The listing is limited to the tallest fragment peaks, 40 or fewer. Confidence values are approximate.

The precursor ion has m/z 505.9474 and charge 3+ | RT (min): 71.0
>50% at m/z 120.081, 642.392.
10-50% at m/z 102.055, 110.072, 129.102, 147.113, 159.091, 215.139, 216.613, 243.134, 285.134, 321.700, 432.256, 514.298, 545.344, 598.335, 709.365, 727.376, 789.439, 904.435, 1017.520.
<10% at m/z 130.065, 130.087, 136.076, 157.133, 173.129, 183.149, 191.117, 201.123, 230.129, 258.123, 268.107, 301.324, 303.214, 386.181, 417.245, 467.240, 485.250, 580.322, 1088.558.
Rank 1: FHTVIEFPLERK
Probability: 0.99
Other candidates: none
Molecular formula: C72H110N18O18; Calculated mass: 1514.8245 Da; Matched intensity: 73%; Cleavages seen: 10 of 11; Protein match: Rho GTPase-activating protein 32 (Arhgap32, Q811P8); Position in protein: 635-646; Species: Mus musculus; Observed mass: 1514.820 Da; Order not shown by the fragments: F1-H2
Fragment assignments:
102.055: imm E
110.072: imm H
120.081: imm F
129.102: y1-H2O
130.087: y1-NH3
147.113: y1
173.129: internal TV-CO
201.123: internal TV
215.139: internal IE-CO
243.134: internal IE
285.134: b2
303.214: y2
321.700: y5(2+)
386.181: b3
432.256: y3
467.240: b4-H2O
485.250: b4
545.344: y4
580.322: b5-H2O
598.335: b5
642.392: y5
709.365: b6-H2O
727.376: b6

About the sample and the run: Sample source (organism): Mus musculus. Recorded for this sample: strain: C57BL/10J; extract: SDS lysate, MED FASP LysC and trypsin digest. Protein cleavage by trypsin. Spectra from Q Exactive HF, fragmentation method HCD.